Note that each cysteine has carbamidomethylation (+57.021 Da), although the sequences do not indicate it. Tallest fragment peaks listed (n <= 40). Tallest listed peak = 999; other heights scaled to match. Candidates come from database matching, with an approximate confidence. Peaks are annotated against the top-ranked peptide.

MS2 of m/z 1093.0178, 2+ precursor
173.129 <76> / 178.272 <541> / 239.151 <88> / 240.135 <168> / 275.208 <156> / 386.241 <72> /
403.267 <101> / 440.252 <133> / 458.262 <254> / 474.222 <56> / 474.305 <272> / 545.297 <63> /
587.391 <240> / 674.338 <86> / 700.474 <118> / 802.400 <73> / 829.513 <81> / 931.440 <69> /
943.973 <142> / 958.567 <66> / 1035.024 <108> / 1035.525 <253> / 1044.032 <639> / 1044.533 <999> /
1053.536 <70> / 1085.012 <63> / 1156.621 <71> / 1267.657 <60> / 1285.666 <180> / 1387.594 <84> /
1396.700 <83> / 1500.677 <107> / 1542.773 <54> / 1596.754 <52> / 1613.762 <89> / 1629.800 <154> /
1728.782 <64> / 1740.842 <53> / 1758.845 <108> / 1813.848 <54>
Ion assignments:
- prec-H3PO4++ 13C, 1044.533
- prec-H3PO4++, 1044.032
- y4, 474.305
- b4, 458.262
- y5, 587.391
- y11-H3PO4, 1285.666
- y2, 275.208
- y14-H3PO4, 1629.800
- y16-H3PO4++, 943.973
- b4-H2O, 440.252
- y6, 700.474
- y15-H3PO4, 1758.845
- b13-H3PO4, 1500.677
- y3, 403.267
- b14-H3PO4, 1613.762
- b6, 674.338
- b12-H3PO4, 1387.594
- y7, 829.513
- a2, 173.129
- b7, 802.400
- y3-NH3, 386.241
- y10-H3PO4, 1156.621
- b8, 931.440
- y8, 958.567
- b5, 545.297
- int(KESE), 474.222
- y13-H3PO4, 1542.773
Sequence: SLKESEQES(+79.97)EEEILAQKK (almost certain)
Modified residues: phosphorylation on S9
Elemental formula: C88H150N23O39P
Monoisotopic mass: 2184.0199 Da
Error: +0.5 ppm
Neutral mass: 2184.021 Da

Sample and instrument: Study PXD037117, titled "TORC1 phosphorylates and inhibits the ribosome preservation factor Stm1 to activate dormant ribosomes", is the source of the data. Organisms in this study: Saccharomyces cerevisiae and Homo sapiens. Sample conditions: extract: phosphopeptides (Fe(III)-IMAC enrichment). Spectrometer: Orbitrap Fusion Lumos.